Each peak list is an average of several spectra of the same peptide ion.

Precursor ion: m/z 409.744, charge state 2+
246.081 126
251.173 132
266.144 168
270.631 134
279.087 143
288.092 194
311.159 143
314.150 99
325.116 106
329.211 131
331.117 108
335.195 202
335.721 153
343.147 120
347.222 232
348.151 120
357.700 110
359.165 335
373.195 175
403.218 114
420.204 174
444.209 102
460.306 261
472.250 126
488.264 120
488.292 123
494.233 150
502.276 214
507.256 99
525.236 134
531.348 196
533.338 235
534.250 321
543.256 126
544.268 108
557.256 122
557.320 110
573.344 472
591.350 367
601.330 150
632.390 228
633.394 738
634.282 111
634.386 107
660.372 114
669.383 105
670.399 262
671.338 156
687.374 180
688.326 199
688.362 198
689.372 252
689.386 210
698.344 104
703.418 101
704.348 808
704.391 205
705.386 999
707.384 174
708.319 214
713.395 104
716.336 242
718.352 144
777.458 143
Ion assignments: [(347.22, "y3"), (460.31, "y4"), (591.35, "y5"), (705.39, "y6"), (359.17, "b3"), (472.25, "b4"), (329.21, "y3-H2O"), (573.34, "y5-H2O"), (687.37, "y6-H2O"), (688.36, "y6-NH3")]
Peptide call: LNMLLSK
Estimated confidence: 98%
Modifications: none
Share of listed intensity explained: 26%
Backbone bonds with an ion: 4 of 6
Order not fixed by the main ion series: L5-K7

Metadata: The biological source of the sample is Zea mays. Fragmentation by CID.